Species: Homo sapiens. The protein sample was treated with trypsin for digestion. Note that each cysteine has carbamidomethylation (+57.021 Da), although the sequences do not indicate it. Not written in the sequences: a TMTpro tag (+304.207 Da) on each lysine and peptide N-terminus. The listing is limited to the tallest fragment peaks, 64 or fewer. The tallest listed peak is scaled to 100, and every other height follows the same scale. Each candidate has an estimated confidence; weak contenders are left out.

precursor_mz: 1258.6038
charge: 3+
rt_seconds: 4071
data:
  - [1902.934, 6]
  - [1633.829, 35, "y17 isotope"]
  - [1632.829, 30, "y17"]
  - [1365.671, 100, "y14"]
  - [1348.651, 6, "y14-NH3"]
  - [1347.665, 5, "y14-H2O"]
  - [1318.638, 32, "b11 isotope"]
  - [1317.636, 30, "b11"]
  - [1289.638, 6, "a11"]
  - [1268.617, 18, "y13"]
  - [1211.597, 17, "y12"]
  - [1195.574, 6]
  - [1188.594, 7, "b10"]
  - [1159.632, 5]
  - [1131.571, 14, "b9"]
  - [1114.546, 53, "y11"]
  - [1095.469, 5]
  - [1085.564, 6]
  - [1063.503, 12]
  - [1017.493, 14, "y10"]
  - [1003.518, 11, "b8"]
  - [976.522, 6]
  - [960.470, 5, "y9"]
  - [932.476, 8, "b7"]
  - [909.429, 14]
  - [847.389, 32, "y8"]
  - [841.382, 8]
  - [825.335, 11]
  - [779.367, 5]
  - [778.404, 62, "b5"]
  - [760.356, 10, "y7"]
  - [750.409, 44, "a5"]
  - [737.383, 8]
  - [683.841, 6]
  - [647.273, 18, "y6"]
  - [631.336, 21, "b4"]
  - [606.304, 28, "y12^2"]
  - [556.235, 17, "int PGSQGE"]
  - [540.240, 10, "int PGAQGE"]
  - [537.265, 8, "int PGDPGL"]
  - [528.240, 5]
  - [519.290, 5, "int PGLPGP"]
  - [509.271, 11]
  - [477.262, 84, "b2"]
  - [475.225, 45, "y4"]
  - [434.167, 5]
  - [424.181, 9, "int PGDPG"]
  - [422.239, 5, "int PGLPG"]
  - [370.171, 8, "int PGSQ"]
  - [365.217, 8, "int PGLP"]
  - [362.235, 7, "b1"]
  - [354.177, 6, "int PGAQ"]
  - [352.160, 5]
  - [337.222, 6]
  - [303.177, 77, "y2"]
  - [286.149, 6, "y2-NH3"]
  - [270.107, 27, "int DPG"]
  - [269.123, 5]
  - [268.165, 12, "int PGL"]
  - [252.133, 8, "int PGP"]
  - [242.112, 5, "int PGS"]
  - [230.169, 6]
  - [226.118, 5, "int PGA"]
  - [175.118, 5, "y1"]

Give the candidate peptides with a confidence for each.
  GDPGFPGAQGEPGSQGEPGDPGLPGPPGLSIGDGDQR (prob. 0.99)

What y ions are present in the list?
y1, y2, y4, y6, y7, y8, y9, y10, y11, y12, y13, y14 and y17.

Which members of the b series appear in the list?
b1, b2, b4, b5, b7, b8, b9, b10 and b11.

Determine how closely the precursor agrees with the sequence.
Computed m/z 1258.6036, giving +0.2 ppm error.